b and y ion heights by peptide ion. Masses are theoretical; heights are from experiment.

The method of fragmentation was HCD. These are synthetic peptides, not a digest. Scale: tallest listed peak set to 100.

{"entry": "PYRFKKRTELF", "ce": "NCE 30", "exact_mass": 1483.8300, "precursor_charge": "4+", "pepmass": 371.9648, "peaks": [[166.086, 100, "y1"], [402.896, 100, "b9+++"], [603.841, 75, "b9++"], [440.591, 69, "b10+++"], [397.232, 16, "y6++"], [612.864, 16, "y9++"], [346.698, 6, "b5++"], [359.882, 3, "b8+++"]]}

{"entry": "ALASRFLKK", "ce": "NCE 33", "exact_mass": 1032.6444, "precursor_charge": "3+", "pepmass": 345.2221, "peaks": [[147.113, 100, "y1"], [425.269, 62, "y7++"], [185.128, 30, "b2"], [275.208, 22, "y2"], [778.493, 15, "y6"], [849.531, 13, "y7"], [389.750, 9, "y6++"], [481.811, 9, "y8++"], [535.360, 3, "y4"], [388.292, 2, "y3"], [691.461, 2, "y5"], [256.166, 1, "b3"]]}

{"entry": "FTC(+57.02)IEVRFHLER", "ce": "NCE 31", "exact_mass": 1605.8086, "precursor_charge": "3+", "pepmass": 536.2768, "peaks": [[679.854, 100, "y10++"], [730.377, 56, "y11++"], [599.838, 31, "y9++"], [543.296, 20, "y8++"], [478.775, 17, "y7++"], [175.119, 10, "y1"], [249.123, 8, "b2"], [417.246, 2, "y3"], [429.241, 2, "y6++"], [409.154, 1, "b3"], [554.305, 1, "y4"]]}

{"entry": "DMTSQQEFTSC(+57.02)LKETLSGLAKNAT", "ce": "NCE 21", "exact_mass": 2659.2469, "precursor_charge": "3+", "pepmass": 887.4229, "peaks": [[1157.073, 100, "y21++"], [1207.597, 87, "y22++"], [1049.528, 80, "y19++"], [985.499, 67, "y18++"], [348.122, 60, "b3"], [761.415, 53, "y8"], [1113.557, 53, "y20++"], [247.075, 47, "b2"], [950.427, 47, "b16++"], [674.383, 40, "y7"], [847.443, 40, "y16++"], [796.919, 33, "y15++"], [920.977, 33, "y17++"], [120.066, 27, "y1"], [616.846, 27, "y12++"], [893.885, 27, "b15++"], [504.278, 20, "y5"], [691.272, 20, "b6"], [843.361, 20, "b14++"], [874.499, 20, "y9"], [993.943, 20, "b17++"], [433.241, 13, "y4"], [563.213, 13, "b5"], [617.362, 13, "y6"], [753.403, 13, "y14++"], [1104.589, 13, "y11"], [1271.102, 13, "b23++"]]}

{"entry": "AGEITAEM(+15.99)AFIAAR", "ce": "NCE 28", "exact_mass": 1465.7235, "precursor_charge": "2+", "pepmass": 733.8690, "peaks": [[1096.546, 100, "y10"], [258.108, 96, "b3"], [995.498, 65, "y9"], [924.461, 62, "y8"], [317.193, 36, "y3"], [795.418, 27, "y7"], [648.383, 25, "y6"], [430.277, 21, "y4"], [577.346, 21, "y5"], [371.193, 18, "b4"], [129.066, 17, "b2"], [472.240, 14, "b5"], [246.156, 13, "y2"], [548.776, 10, "y10++"], [605.318, 10, "y11++"], [175.119, 9, "y1"], [1209.630, 9, "y11"], [543.277, 8, "b6"], [498.253, 6, "y9++"], [672.320, 5, "b7"], [890.392, 5, "b9"], [398.213, 3, "y7++"], [462.734, 3, "y8++"], [698.350, 3, "y13++"], [819.355, 3, "b8"], [1221.582, 2, "b12"]]}

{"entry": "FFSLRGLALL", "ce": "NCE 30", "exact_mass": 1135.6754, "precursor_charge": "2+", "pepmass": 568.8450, "peaks": [[892.504, 100, "b8"], [842.546, 96, "y8"], [1005.588, 42, "b9"], [132.102, 32, "y1"], [245.186, 28, "y2"], [821.467, 18, "b7"], [295.144, 16, "b2"], [989.614, 14, "y9"], [755.514, 8, "y7"], [446.756, 7, "b8++"], [642.430, 6, "y6"], [651.361, 5, "b5"], [382.176, 3, "b3"], [411.237, 3, "b7++"], [316.223, 2, "y3"], [708.383, 2, "b6"]]}

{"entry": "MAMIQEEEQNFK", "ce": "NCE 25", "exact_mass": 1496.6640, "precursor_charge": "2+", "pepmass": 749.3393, "peaks": [[334.125, 100, "b3"], [1051.469, 94, "y8"], [203.085, 64, "b2"], [923.411, 52, "y7"], [1164.553, 45, "y9"], [794.368, 38, "y6"], [447.209, 25, "b4"], [648.300, 18, "y10++"], [1295.594, 16, "y10"], [294.181, 13, "y2"], [408.224, 13, "y3"], [147.113, 12, "y1"], [526.238, 12, "y8++"], [582.780, 11, "y9++"], [536.283, 8, "y4"], [665.325, 7, "y5"], [704.311, 6, "b6"]]}

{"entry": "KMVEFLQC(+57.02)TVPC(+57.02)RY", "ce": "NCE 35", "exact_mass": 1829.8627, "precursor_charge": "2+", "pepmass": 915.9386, "peaks": [[595.266, 100, "y4"], [1083.471, 60, "y8"], [955.412, 43, "y7"], [1196.555, 40, "y9"], [1343.624, 29, "y10"], [359.211, 22, "b3"], [694.334, 21, "y5"], [795.382, 20, "y6"], [1472.666, 16, "y11"], [182.081, 12, "y1"], [488.254, 12, "b4"], [635.322, 12, "b5"], [260.143, 10, "b2"], [748.406, 10, "b6"], [338.182, 7, "y2"], [876.465, 7, "b7"], [1571.734, 6, "y12"], [498.213, 5, "y3"]]}

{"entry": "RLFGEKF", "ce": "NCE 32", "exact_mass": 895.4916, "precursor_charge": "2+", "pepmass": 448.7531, "peaks": [[603.325, 100, "b5"], [166.086, 39, "y1"], [731.420, 29, "b6"], [474.282, 27, "b4"], [294.181, 11, "y2"], [417.261, 10, "b3"], [270.192, 6, "b2"], [302.166, 1, "b5++"], [423.224, 1, "y3"], [480.245, 1, "y4"]]}

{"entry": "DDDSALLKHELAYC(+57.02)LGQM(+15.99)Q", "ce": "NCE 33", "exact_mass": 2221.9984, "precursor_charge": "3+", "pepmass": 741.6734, "peaks": [[147.076, 100, "y1"], [294.112, 62, "y2"], [231.061, 36, "b2"], [346.088, 25, "b3"], [504.157, 20, "b5"], [617.241, 17, "b6"], [816.372, 17, "b14++"], [562.765, 15, "b10++"], [654.825, 15, "b12++"], [736.357, 15, "b13++"], [433.120, 14, "b4"], [619.307, 10, "b11++"], [730.325, 8, "b7"], [965.454, 7, "b17++"], [872.914, 6, "b15++"], [498.243, 5, "b9++"], [1124.522, 5, "b10"], [1308.643, 5, "b12"], [479.192, 4, "y4"], [901.425, 3, "b16++"], [592.276, 2, "y5"], [1237.606, 2, "b11"], [1471.706, 2, "b13"]]}